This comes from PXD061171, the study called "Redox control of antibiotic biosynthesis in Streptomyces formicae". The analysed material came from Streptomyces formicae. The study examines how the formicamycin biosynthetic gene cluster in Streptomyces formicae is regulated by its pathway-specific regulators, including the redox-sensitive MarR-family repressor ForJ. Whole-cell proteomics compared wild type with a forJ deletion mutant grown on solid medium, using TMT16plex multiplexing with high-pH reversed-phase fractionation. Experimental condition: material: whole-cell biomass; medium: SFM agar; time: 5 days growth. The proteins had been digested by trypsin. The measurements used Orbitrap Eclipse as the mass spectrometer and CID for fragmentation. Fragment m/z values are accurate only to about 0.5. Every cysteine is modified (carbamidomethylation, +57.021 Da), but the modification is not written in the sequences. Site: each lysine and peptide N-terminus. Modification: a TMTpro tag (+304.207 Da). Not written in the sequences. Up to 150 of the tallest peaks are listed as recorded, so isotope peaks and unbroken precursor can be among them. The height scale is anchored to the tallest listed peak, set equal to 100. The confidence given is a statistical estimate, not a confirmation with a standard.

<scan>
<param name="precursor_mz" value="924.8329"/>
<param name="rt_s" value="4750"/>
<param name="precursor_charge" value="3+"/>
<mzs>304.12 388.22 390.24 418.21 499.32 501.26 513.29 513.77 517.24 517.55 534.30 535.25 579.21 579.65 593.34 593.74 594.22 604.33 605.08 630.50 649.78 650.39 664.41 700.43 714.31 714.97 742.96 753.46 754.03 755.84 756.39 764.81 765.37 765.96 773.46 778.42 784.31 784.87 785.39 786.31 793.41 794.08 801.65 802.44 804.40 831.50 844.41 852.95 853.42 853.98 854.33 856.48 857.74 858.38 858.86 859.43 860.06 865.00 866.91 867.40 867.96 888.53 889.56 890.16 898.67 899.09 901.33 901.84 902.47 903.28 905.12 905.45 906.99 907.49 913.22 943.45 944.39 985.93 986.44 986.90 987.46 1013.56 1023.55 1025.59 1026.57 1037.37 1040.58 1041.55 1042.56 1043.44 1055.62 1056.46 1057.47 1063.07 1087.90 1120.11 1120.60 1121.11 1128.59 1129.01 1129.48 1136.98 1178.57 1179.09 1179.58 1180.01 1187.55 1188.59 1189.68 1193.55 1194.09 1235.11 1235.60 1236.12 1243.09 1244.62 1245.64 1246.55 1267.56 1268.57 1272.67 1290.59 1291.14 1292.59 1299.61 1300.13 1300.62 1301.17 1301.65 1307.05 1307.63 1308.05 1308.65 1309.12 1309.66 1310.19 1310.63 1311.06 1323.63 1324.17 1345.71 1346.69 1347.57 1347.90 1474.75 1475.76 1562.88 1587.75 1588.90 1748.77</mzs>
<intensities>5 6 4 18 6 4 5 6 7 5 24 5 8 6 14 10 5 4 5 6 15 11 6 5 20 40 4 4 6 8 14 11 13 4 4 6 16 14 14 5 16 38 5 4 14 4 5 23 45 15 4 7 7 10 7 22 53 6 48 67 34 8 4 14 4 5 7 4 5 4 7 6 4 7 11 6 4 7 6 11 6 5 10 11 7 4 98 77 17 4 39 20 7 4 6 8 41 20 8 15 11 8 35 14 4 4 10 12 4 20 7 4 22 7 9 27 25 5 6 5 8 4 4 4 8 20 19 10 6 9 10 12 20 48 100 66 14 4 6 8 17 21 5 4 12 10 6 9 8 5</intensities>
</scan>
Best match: LVLSNGHCLETGFPSAGQVIVNR (near certain)
Mods: only the fixed ones; Formula: C115[13C]7H199N33[15N]2O36S; Precursor error: +2.0 ppm; Explained intensity: 31%; Bonds covered: 17 of 22; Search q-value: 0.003; Precursor neutral mass: 2771.477 Da; Stretches of unproven order: S4-N5, P14-S15, A16-V19
What each peak is: 388.22 [y(3)], 390.24 [a(1)], 418.21 [b(1)], 499.32 [b(2)-H2O], 501.26 [y(4)], 517.24 [b(2)], 593.34 [b(8)++], 630.50 [b(3)], 649.78 [b(9)++], 714.31 [b(10)++], 765.37 [b(11)++], 793.41 [b(12)++], 831.50 [b(5)], 856.48 [y(8)], 867.40 [b(13)++], 888.53 [b(6)], 889.56 [b(6) isotope], 1025.59 [b(7)], 1026.57 [b(7) isotope], 1040.58 [y(10)], 1041.55 [y(10) isotope], 1129.01 [y(21)++], 1178.57 [y(22)++], 1187.55 [y(11)], 1193.55 [b(20)++], 1243.09 [b(21)++], 1244.62 [y(12)], 1245.64 [y(12) isotope], 1300.13 [b(22)++], 1345.71 [y(13)], 1474.75 [y(14)], 1475.76 [y(14) isotope], 1587.75 [y(15)], 1588.90 [y(15) isotope]